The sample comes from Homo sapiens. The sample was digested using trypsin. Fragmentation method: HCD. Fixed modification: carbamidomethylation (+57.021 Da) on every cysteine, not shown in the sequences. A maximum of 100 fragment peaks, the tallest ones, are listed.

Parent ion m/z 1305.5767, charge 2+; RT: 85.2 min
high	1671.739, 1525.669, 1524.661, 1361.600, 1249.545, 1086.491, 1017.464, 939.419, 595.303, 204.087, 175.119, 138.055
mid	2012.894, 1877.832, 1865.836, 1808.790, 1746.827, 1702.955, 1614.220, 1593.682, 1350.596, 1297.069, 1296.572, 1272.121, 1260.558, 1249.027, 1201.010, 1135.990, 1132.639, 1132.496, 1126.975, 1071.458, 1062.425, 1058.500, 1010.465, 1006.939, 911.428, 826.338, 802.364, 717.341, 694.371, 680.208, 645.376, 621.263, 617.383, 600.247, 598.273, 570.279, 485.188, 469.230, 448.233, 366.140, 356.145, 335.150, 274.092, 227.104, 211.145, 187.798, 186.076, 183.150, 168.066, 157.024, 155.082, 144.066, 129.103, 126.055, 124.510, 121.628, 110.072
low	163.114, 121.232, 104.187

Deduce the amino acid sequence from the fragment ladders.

The precursor ion (m/z 1305.5767, charge 2+) has a neutral mass of 2609.139 Da.

For the y series, read from the C-terminus and start from water plus a proton (19.018):
y1 175.119: +156.101 = R
y2 335.150: +160.031 = C(+57.02)
y3 448.233: +113.083 = L/I
y4 595.303: +147.070 = F
y5 694.371: +99.068 = V
y7 1017.464: +323.093 = a mass that would fit C(+57.02) + Y
y8 1132.496: +115.032 = D
y9 1260.558: +128.062 = Q
y10 1361.600: +101.042 = T
y11 1524.661: +163.061 = Y
y12 1671.739: +147.078 = F
y13 1808.790: +137.051 = H
y15 2012.894: +204.104 = a mass that would fit F + G
Last y -> MH+ (whole peptide): 597.25 = a gap, left open

b ions in order from the N-terminus, measured from a proton (1.007):
b2 211.145: +210.138 = a mass that would fit L/I + P
b4 469.230: +258.085 = tentatively E + E
b5 598.273: +129.043 = E
b7 802.364: +204.091 = a mass that would fit F + G
b8 939.419: +137.055 = H
b9 1086.491: +147.072 = F
b10 1249.545: +163.054 = Y
b11 1350.596: +101.051 = T
b13 1593.682: +243.086 = a mass that would fit D + Q, or E + N, or G + W

Result: [gap 210.138][gap 258.085]E[gap 204.091]HFYTQD[gap 323.093]VFLCR, incomplete where a mass is shown. Mass does not tell L from I, so L stands for either.

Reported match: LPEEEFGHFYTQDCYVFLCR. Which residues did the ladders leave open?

LP accounts for the 210.138 gap (calc. 210.137).
EE accounts for the 258.085 gap (calc. 258.085).
FG accounts for the 204.091 gap (calc. 204.090).
C[Carbamidomethyl]Y accounts for the 323.093 gap (calc. 323.094).
Its calculated mass is 2609.136 Da, and the precursor gives 2609.139.

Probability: 99%
Peak labels: 939.419 b8 | 595.303 y4 | 1671.739 y12 | 1249.545 b10 | 1525.669 y11 M+1 | 1524.661 y11 | 1017.464 y7 | 1361.600 y10 | 175.119 y1 | 1086.491 b9 | 911.428 a8 | 1260.558 y9 | 1808.790 y13 | 1297.069 p-NH3²⁺ | 1132.496 y8 | 335.150 y2 | 1006.939 y15²⁺ | 1296.572 p-H2O²⁺ | 1865.836 y14 | 485.188 internal PEEE | 598.273 b5 | 469.230 b4 | 802.364 b7 | 1071.458 y16²⁺ | 2012.894 y15 | 183.150 a2 | 448.233 y3 | 694.371 y5 | 1135.990 y17²⁺ | 211.145 b2 | 1593.682 b13 | 1249.027 y19²⁺ | 356.145 internal PEE | 1058.500 a9 | 227.104 internal PE | 110.072 immonium H | 1350.596 b11 | 570.279 a5 | 1126.975 y17-H2O²⁺